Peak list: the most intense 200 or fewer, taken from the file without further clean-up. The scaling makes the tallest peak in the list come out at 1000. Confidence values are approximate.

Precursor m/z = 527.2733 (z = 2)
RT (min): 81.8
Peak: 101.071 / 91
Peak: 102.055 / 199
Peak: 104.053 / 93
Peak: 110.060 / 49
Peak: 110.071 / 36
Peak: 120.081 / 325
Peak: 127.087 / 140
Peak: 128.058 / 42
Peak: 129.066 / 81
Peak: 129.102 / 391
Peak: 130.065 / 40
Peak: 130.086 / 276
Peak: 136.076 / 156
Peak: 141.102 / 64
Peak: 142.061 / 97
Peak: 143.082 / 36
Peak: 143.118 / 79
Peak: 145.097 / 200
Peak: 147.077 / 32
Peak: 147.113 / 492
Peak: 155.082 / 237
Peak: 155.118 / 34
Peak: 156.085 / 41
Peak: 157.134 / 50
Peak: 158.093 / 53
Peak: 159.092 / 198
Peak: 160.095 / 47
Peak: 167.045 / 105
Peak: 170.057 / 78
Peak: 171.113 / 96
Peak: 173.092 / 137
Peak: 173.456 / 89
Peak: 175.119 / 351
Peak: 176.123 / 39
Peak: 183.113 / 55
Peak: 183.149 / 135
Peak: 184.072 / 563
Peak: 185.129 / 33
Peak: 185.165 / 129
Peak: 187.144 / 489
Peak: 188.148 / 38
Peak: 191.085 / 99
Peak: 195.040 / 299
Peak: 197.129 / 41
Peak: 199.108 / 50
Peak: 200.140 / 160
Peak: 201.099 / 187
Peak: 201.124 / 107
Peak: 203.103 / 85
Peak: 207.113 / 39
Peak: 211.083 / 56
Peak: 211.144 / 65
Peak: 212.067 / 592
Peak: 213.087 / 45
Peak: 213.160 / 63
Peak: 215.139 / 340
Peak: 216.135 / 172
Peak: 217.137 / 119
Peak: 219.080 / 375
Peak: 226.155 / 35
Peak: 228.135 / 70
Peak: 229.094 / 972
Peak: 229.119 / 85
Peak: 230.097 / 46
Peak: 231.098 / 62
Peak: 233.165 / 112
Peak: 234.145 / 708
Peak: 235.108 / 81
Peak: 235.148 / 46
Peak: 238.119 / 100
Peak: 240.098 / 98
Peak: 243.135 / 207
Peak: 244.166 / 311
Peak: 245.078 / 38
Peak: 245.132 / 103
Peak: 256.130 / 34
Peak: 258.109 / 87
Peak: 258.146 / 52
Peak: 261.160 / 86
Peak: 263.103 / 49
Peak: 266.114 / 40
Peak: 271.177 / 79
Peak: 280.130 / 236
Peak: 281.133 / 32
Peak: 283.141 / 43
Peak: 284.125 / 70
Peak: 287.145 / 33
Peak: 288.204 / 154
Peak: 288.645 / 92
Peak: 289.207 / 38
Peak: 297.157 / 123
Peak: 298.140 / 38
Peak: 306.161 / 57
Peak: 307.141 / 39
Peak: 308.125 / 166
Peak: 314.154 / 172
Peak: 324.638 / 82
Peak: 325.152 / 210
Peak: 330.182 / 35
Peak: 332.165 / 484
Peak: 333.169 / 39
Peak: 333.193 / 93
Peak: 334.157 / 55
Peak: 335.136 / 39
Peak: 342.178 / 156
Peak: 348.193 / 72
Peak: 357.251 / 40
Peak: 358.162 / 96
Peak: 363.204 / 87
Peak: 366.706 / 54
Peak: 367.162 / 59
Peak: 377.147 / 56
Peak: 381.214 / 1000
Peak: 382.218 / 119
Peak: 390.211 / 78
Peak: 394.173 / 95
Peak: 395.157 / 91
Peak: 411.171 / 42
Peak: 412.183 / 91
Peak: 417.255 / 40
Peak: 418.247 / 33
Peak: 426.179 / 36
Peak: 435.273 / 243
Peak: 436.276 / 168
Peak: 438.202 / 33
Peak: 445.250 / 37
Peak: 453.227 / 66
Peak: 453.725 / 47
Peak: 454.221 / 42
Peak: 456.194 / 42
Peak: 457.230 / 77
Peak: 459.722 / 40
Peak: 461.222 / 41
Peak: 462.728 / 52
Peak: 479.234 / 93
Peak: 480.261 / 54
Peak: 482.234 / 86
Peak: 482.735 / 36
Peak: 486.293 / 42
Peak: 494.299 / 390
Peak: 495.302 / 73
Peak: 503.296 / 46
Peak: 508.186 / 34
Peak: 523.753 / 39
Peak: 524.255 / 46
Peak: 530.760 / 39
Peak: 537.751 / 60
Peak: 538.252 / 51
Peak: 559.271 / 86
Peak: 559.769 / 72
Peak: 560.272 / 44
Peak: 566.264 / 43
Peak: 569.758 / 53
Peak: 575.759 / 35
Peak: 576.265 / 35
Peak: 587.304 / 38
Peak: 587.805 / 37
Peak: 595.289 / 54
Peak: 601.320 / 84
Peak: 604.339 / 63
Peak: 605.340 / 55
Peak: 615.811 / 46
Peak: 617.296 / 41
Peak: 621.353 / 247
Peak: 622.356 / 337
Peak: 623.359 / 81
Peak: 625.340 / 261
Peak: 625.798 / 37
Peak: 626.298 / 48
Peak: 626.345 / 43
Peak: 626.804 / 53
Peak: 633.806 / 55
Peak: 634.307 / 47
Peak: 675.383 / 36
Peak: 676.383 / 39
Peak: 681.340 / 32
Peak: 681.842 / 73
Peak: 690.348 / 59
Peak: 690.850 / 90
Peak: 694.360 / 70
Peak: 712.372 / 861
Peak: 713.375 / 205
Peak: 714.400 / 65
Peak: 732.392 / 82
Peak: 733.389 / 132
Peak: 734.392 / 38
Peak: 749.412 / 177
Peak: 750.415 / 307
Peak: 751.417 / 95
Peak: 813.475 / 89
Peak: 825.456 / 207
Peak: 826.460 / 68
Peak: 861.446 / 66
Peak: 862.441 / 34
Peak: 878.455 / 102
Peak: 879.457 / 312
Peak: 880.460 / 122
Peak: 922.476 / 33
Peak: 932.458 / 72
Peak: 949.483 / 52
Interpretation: NNISMIFSK (prob. 99%)
Modified residues: none
Formula: C46H76N12O14S
Theoretical neutral mass: 1052.5325 Da
Mass error: -0.4 ppm
Backbone bonds with an ion: 7 of 8
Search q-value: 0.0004
Taxon: Fusobacterium nucleatum
Precursor neutral mass: 1052.532 Da
Order not shown by the fragments: none
Identified fragments: 147.113: y1 +K; 234.145: y2 +S; 381.214: y3 +F; 494.299: y4 +I; 625.340: y5 +M; 712.372: y6 +S; 825.456: y7 +I; 229.094: b2 +NN; 342.178: b3 +I; 129.102: y1-H2O; 130.086: y1-NH3; 216.135: y2-H2O; 363.204: y3-H2O; 694.360: y6-H2O; 922.476: y8-NH3; 211.083: b2-H2O; 212.067: b2-NH3; 325.152: b3-NH3; 412.183: b4-NH3; 201.099: a2; 314.154: int. ISM-H2O; 330.182: int. IFS-H2O; 332.165: int. ISM; 348.193: int. IFS; 445.250: int. ISMI; 479.234: int. SMIF; 104.053: M immonium; 120.081: F immonium; 230.097: b2 M+1; 235.148: y2 M+1; 333.169: int. ISM M+1; 382.218: y3 M+1; 495.302: y4 M+1; 626.345: y5 M+1; 713.375: y6 M+1; 826.460: y7 M+1

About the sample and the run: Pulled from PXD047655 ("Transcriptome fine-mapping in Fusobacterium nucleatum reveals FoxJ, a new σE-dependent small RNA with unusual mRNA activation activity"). Biological source: Fusobacterium nucleatum subsp. nucleatum ATCC 23726. Sample conditions: strain: ATCC 23726; material: cells; genome: NZ_CP028109.1. Digestion: trypsin. Instrument = Orbitrap Fusion; fragmentation = HCD.